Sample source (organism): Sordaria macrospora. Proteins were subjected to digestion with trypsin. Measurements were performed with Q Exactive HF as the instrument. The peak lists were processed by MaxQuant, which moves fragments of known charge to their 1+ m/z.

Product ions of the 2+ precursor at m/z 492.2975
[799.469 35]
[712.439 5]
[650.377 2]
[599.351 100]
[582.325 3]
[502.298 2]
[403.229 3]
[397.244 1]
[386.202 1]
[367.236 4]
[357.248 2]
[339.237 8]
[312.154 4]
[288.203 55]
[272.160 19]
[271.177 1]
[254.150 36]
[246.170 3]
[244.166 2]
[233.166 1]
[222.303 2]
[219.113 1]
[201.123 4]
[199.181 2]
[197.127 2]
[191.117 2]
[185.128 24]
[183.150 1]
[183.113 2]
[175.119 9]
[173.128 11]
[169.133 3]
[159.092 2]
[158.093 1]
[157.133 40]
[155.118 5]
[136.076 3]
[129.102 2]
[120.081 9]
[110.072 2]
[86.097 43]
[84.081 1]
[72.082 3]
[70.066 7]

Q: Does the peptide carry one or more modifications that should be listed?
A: No reportable modification.

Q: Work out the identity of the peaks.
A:
* 175.119 = y1 +R
* 288.203 = y2 +I
* 403.229 = y3 +D
* 502.298 = y4 +V
* 599.351 = y5 +P
* 712.439 = y6 +I
* 799.469 = y7 +S
* 185.128 = b2 +AL
* 272.160 = b3 +S
* 158.093 = y1-17
* 271.177 = y2-17
* 386.202 = y3-17
* 582.325 = y5-17
* 254.150 = b3-18
* 367.236 = b4-18
* 157.133 = a2
* 244.166 = a3
* 169.133 = int PV-28
* 173.128 = int LS-28
* 183.113 = int LS-18
* 197.127 = int PV
* 201.123 = int LS
* 312.154 = int PVD
* 397.244 = int SIPV
* 70.066 = imm P
* 72.082 = imm V
* 86.097 = imm L/I

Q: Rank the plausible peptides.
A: {"ALSIPVDIR": "99%"}

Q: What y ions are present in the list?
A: y1, y2, y3, y4, y5, y6 and y7.